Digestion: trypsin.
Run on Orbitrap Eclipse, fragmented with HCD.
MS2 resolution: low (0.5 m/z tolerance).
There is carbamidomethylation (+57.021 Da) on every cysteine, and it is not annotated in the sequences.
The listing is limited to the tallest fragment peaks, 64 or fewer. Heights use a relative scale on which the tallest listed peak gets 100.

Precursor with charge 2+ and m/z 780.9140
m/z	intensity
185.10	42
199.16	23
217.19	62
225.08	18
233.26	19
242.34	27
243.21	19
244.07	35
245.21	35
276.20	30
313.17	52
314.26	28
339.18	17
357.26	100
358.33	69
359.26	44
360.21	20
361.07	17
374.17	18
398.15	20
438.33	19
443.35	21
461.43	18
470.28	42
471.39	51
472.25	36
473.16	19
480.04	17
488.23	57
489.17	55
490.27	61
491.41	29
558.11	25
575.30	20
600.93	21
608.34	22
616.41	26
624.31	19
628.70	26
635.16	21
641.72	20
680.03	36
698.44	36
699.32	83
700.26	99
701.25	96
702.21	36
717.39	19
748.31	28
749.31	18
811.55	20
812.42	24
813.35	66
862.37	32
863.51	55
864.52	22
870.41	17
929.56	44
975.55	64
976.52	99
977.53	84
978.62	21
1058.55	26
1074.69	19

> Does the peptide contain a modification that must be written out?
No.

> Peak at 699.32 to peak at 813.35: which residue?
Difference 114.03, in line with asparagine (N) (residue mass 114.04).

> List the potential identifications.
EPMNIYNLNAIIR
Probability: 0.90

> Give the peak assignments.
* 199.16 = a2
* 699.32 = y6
* 748.31 = b6
* 813.35 = y7
* 862.37 = b7
* 975.55 = b8
* 976.52 = y8

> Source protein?
Protein bicaudal D homolog 1 (Bicd1, Q8BR07), residues 621 to 633.

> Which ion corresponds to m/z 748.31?
m/z 748.31 is assigned as b6, that is, the first 6 residues (EPMNIY), charge 1+.

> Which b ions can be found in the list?
b6, b7 and b8.